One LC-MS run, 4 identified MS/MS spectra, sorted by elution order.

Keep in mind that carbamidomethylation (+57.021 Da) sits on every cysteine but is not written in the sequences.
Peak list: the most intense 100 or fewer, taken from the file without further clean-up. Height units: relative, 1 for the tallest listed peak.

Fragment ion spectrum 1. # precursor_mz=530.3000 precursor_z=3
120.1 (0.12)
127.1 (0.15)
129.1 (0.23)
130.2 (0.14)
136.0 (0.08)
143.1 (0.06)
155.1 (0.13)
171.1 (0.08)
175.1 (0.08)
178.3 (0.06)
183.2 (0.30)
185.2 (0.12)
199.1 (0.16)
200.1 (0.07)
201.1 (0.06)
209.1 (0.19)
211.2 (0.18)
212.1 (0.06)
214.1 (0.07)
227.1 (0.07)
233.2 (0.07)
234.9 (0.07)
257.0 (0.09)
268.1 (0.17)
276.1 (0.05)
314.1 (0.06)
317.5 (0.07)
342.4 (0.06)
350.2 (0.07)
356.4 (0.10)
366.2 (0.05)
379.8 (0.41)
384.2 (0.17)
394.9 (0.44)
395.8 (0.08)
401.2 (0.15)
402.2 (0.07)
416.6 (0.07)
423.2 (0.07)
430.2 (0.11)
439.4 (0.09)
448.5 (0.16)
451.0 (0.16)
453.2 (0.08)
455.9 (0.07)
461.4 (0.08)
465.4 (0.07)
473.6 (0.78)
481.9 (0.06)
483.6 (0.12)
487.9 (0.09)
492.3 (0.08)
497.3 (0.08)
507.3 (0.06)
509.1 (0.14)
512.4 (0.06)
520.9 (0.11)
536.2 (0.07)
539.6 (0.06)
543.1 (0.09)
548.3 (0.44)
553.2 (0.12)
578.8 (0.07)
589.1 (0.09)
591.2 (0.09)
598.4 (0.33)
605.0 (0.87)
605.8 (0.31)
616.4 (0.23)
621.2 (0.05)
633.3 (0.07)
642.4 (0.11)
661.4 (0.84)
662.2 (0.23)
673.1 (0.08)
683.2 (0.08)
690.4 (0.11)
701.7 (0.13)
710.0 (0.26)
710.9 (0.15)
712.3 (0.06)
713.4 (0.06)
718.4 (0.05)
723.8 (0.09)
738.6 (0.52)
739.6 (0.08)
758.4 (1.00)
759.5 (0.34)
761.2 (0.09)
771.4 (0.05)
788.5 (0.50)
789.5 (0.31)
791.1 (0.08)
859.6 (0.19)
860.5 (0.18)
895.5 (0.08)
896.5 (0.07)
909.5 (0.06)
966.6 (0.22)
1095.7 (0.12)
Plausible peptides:
#1 IGPLLEAHPIFPER 99%
Modifications: none; Theoretical neutral mass: 1587.8773 Da; Mass error: +0.5 ppm; Protein's organism: Methylorubrum extorquens
Matched peaks:
120.1	imm F
143.1	a2
171.1	b2
175.1	y1
268.1	b3
379.8	y6++
384.2	y3-NH3
401.2	y3
439.4	y7-H2O++
448.5	y7++
473.6	y12+++
548.3	y4
605.0	y10++
661.4	y5
662.2	y5 isotope
710.0	y12++
738.6	y13++
758.4	y6
759.5	y6 isotope
895.5	y7
966.6	y8

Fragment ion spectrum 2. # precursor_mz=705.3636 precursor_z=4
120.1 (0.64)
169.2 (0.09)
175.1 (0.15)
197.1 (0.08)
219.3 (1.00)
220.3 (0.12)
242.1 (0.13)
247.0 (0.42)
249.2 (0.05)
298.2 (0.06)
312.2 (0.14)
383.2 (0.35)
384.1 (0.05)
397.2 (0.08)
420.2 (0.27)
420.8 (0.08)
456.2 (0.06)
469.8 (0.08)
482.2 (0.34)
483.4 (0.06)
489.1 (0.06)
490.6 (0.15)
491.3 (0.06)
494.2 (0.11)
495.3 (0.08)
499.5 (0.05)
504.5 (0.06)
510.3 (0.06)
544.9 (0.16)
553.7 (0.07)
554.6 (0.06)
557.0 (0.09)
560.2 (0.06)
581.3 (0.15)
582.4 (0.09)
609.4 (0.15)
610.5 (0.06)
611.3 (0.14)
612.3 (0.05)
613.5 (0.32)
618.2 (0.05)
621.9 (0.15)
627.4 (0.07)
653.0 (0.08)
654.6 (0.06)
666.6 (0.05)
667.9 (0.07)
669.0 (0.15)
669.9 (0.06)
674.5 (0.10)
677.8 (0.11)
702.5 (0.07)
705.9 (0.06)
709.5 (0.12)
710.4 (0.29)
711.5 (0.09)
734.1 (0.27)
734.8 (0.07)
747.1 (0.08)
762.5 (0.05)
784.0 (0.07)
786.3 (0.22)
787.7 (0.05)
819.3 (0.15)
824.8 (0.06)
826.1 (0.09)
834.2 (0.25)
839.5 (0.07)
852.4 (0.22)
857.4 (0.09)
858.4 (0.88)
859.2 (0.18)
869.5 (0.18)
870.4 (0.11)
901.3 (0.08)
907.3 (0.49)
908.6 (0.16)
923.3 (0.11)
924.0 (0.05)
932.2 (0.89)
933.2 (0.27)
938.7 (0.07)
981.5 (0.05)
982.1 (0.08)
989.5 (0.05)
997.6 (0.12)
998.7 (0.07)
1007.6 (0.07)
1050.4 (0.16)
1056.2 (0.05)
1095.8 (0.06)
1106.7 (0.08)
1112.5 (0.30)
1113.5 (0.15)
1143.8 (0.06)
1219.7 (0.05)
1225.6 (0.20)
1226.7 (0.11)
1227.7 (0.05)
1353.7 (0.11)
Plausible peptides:
#1 VFTDAGEHVPVTVLQIDQCQVVAHR 99%
Modifications: only the fixed ones; Theoretical neutral mass: 2817.4232 Da; Mass error: +0.7 ppm; Protein's organism: Methylorubrum extorquens
Matched peaks:
120.1	imm F
175.1	y1
219.3	a2
247.0	b2
312.2	y2
383.2	y3
384.1	y3 isotope
482.2	y4
483.4	y4 isotope
581.3	y5
613.5	y10++
621.9	y16+++
627.4	b12++
709.5	y6
734.1	y12++
786.3	y21+++
834.2	y14++
839.5	b8-H2O
852.4	y7-NH3
857.4	b8
858.4	y23+++
869.5	y7
870.4	y7 isotope
907.3	y24+++
932.2	y16++
981.5	y17++
997.6	y8
998.7	y8 isotope
1050.4	y18++
1112.5	y9
1113.5	y9 isotope
1225.6	y10
1226.7	y10 isotope
1353.7	y11

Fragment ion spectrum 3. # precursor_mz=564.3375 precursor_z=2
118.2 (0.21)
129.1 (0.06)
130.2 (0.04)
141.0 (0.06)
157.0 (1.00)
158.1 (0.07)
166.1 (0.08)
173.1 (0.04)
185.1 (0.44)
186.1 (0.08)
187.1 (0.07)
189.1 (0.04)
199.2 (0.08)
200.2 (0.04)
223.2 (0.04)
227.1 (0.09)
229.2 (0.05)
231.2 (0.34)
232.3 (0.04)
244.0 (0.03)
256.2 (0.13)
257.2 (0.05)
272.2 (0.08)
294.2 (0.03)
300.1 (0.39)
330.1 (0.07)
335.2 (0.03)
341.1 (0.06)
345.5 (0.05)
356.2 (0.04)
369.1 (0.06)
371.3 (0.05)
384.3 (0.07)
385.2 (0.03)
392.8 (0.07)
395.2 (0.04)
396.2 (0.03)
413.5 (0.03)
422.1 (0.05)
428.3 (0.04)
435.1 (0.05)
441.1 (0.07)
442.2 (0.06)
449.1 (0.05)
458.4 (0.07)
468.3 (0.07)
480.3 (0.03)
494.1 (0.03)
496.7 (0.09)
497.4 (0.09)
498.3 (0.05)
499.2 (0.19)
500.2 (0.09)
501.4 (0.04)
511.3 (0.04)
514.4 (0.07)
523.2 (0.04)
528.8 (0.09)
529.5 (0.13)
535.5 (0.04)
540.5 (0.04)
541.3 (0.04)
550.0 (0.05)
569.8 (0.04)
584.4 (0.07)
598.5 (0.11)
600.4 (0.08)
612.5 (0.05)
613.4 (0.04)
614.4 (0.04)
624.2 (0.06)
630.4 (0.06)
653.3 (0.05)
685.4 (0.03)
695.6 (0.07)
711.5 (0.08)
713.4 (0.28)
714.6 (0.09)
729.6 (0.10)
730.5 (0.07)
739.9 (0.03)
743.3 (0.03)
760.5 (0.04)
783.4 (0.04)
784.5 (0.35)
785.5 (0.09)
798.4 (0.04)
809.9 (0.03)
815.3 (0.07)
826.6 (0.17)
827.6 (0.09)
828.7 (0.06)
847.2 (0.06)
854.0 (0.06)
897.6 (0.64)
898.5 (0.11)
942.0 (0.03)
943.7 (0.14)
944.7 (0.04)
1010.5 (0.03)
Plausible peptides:
#1 ALDVDKAALLV 99%
Modifications: none; Theoretical neutral mass: 1126.6598 Da; Mass error: +0.6 ppm
Matched peaks:
118.2	y1
157.0	a2
185.1	b2
231.2	y2
272.2	a3
300.1	b3
371.3	a4
514.4	b5
528.8	y10++
711.5	y7-H2O
713.4	b7
714.6	b7 isotope
729.6	y7
784.5	b8
785.5	b8 isotope
897.6	b9
898.5	b9 isotope
943.7	y9
944.7	y9 isotope
1010.5	b10

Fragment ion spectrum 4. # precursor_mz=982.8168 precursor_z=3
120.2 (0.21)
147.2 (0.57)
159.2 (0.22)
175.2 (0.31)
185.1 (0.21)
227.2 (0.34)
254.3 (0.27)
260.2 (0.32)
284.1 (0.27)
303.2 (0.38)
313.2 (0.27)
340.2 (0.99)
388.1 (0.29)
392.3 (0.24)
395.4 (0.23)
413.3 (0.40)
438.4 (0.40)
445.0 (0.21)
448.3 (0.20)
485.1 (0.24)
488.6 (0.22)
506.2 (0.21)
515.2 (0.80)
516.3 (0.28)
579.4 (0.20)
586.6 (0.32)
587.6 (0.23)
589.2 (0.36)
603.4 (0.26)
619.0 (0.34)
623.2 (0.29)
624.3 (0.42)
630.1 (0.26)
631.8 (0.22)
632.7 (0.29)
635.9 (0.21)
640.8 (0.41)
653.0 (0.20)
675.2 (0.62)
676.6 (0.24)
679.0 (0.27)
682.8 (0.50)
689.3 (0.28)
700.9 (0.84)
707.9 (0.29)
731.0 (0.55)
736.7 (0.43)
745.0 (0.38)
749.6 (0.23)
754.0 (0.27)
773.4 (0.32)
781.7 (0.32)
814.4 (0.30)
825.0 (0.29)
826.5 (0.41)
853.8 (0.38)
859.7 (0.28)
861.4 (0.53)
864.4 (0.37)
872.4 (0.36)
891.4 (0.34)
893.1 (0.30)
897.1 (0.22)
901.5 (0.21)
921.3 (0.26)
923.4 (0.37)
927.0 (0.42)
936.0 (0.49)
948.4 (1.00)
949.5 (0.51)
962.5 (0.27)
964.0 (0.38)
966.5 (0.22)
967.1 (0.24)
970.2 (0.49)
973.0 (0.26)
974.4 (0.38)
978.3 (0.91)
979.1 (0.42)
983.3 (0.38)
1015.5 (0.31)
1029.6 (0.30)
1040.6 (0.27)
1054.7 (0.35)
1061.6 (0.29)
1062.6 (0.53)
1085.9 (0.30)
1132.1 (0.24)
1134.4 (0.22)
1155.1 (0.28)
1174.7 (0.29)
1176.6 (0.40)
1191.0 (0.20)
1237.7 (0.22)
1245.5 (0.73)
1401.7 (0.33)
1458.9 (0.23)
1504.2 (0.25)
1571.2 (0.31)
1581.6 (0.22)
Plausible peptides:
#1 IAACPVCLYAGSLVAPEILSWCPDGAR 99%
Modifications: only the fixed ones; Theoretical neutral mass: 2945.4238 Da; Mass error: +1.6 ppm
Matched peaks:
159.2	imm W
175.2	y1
185.1	b2
303.2	y3
515.2	y5
516.3	y5 isotope
675.2	y6
689.3	b13++
700.9	y12++
736.7	y13++
861.4	y7
948.4	y8
949.5	y8 isotope
1061.6	y9
1174.7	y10
1176.6	b11

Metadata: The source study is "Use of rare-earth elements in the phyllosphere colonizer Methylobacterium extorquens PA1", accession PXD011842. Organism(s): Methylorubrum extorquens PA1. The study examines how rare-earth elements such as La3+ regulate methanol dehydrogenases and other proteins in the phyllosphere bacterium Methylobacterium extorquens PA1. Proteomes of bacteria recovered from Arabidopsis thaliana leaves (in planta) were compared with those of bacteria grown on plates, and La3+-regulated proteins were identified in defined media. Sample details: strain: PA1; material: bacterial cells. Proteins were proteolysed with trypsin. Tandem mass spectra were obtained on Orbitrap Fusion by means of HCD fragmentation. Low-resolution MS/MS; allow 0.5 m/z on fragment masses.